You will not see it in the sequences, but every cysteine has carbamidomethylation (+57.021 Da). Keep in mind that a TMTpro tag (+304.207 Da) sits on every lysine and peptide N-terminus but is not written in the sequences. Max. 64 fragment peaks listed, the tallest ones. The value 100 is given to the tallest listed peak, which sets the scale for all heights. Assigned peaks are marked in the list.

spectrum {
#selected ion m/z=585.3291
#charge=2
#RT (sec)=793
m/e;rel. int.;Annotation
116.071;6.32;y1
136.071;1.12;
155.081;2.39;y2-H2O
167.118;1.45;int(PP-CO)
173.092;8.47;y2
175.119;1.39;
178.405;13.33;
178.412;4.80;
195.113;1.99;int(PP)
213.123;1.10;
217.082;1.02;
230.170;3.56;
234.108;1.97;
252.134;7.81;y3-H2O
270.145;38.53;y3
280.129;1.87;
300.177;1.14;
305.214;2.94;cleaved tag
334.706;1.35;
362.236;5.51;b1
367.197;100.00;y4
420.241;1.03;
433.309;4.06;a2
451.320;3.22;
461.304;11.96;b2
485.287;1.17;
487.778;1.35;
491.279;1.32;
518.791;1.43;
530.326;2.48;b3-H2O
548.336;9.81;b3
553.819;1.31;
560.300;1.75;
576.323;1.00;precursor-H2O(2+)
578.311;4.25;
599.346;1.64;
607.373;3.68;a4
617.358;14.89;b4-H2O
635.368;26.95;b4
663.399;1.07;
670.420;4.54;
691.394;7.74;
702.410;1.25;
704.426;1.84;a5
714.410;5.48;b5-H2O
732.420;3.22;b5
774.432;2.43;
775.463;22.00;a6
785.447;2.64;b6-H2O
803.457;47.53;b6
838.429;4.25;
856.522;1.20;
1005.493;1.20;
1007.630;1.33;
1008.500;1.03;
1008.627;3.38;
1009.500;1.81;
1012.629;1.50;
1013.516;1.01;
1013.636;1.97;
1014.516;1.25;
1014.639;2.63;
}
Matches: {"GVSSPAPPGP": 0.99}
PTMs: only the fixed ones
Formula: C46[13C]7H85N11[15N]2O16
Calculated monoisotopic mass: 1168.6413 Da
From protein: Microtubule-associated serine/threonine-protein kinase 1 (MAST1, Q9Y2H9)
Residues: 1561-1570
Organism: Homo sapiens
Precursor neutral mass: 1168.644 Da
Residues whose order the peaks leave open: none

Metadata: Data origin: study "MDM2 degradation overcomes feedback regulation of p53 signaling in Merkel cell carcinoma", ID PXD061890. Taxonomy: Homo sapiens. Digestion enzyme: trypsin. MS/MS on Orbitrap Fusion Lumos, fragmentation by HCD.